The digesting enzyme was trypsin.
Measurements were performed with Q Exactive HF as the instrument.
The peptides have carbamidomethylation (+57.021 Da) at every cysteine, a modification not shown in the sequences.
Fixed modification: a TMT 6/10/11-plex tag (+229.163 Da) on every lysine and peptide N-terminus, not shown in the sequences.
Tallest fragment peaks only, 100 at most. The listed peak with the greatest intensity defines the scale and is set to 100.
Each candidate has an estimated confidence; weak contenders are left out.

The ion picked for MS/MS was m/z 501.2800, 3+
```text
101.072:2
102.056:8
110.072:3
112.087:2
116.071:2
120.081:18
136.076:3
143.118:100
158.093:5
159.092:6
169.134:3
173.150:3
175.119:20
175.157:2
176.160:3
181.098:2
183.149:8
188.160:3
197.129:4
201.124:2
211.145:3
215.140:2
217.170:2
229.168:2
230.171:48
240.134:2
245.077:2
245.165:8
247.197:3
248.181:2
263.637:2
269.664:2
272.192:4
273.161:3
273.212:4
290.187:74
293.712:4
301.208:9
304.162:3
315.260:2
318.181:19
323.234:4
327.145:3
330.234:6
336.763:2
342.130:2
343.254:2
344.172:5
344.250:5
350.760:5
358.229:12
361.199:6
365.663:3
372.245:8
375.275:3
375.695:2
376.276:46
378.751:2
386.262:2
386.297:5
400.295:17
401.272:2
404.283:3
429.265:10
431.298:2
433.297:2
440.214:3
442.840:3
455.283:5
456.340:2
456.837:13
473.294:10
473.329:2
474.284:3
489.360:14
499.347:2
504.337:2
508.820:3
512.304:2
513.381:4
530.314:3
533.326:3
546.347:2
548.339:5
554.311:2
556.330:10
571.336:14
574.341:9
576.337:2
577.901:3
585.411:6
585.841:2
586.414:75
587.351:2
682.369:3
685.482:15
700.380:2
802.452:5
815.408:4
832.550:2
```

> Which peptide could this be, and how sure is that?
AATTLDEPIWR
Match confidence: 99%
Alternative assignments: none

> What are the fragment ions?
230.171 cleaved tag | 175.119 y1 | 571.336 y4 | 473.294 b3 | 556.330 b4-H2O | 574.341 b4 | 301.208 b1 | 372.245 b2 | 102.056 immonium E | 159.092 immonium W | 361.199 y2 | 344.250 a2 | 344.172 y2-NH3 | 802.452 b6 | 455.283 b3-H2O | 158.093 y1-NH3 | 273.212 a1 | 815.408 y6 | 682.369 y5-H2O | 474.284 y3 | 700.380 y5 | 546.347 a4 | 112.087 immonium R-NH3 | 554.311 y4-NH3

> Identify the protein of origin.
Synaptopodin 2-like protein (Synpo2l, Q8BWB1), residues 910 to 920.

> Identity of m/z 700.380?
The signal at m/z 700.380 corresponds to y5, namely the last 5 residues (EPIWR), charge 1+.